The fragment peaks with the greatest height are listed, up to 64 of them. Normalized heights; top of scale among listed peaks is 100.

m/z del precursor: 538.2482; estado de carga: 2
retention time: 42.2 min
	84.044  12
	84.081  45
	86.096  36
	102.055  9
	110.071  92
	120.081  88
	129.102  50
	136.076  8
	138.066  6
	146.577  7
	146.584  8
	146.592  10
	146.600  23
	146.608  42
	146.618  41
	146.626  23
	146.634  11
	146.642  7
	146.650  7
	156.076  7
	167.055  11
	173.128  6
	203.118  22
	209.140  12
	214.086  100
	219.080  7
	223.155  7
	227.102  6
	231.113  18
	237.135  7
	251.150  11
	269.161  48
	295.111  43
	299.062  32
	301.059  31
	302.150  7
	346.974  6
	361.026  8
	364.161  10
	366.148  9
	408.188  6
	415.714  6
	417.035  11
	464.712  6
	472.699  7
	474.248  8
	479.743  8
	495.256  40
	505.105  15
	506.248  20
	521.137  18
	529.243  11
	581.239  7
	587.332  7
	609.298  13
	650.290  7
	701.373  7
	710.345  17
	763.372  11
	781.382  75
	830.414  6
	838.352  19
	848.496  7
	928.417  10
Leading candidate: FM(+15.99)ATNPEHL
Confidence in the match: 99%
Elemental formula: C47H70N12O15S | Calculated mass: 1074.4804 Da | Mass error: +1.3 ppm | Explained intensity: 48% | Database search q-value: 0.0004 | Taxon: Homo sapiens
Fragment assignments:
imm. H	110.071
imm. F	120.081
y7	781.382
y2	269.161
b2	295.111
y4	495.256
imm. L/I	86.096
precursor-CH4SO++	506.248
b2-CH4SO	231.113
y6	710.345
y5	609.298
imm. E-H2O	84.044
y7-H2O	763.372
precursor-H2O++	529.243
y2-H2O	251.150
y8	928.417
internal PEH	364.161
b3	366.148
imm. E	102.055
b5	581.239
internal M(+15.99)A	219.080
b8++	472.699
b3-CH4SO	302.150
y8++	464.712
internal PE	227.102

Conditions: Taxon: Homo sapiens. Recorded for this sample: run type: fraction series; strain: SK-N-MC expressing HLA-A*02:01; material: cells; health: Ewing sarcoma; treatment: interferon gamma; dose: 100 IU/mL; time: 24 h; extract: HLA class I peptides (bb7.2 immunoprecipitation); fraction: 7. These peptides were analyzed without prior protease digestion. The instrument in this experiment was Orbitrap Fusion; ions were fragmented by HCD.